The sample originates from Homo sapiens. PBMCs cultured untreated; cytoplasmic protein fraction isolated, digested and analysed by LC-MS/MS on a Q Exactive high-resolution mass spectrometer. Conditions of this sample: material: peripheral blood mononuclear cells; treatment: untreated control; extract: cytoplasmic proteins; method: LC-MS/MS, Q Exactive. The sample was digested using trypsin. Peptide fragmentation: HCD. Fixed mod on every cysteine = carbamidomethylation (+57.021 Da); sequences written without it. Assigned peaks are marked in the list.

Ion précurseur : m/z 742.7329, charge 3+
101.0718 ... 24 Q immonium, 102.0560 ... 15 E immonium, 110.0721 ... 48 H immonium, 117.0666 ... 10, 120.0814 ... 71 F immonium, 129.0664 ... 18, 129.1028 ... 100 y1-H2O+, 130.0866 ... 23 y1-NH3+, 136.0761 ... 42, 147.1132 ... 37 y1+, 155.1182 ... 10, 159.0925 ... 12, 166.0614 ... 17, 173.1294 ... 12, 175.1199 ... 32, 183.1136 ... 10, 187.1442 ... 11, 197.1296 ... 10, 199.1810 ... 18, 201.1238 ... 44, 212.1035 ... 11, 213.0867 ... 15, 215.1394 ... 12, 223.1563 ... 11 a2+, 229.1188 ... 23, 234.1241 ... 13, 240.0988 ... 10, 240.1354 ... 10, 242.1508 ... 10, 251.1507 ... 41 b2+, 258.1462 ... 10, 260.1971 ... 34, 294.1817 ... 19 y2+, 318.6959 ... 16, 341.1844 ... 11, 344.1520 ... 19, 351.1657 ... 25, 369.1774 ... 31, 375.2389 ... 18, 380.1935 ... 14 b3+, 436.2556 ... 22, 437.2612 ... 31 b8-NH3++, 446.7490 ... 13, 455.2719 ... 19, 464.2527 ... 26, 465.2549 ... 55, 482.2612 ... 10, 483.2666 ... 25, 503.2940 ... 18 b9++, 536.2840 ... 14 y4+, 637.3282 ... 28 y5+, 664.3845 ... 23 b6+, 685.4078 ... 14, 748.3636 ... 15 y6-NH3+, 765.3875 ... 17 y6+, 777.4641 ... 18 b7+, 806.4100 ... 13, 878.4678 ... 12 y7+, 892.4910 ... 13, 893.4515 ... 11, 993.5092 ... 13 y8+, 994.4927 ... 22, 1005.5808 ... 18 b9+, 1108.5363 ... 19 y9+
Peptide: LHEKGVLLDIDDLQTNQFK
Conf.: fairly high
PTMs: none | Elemental formula: C99H160N26O32 | Explained intensity: 46% | Cleavages seen: 13 of 18 | Species: Homo sapiens | Neutral mass: 2225.177 Da | Order taken from the database: L1-H2, K4-V6, L8-D9, N16-Q17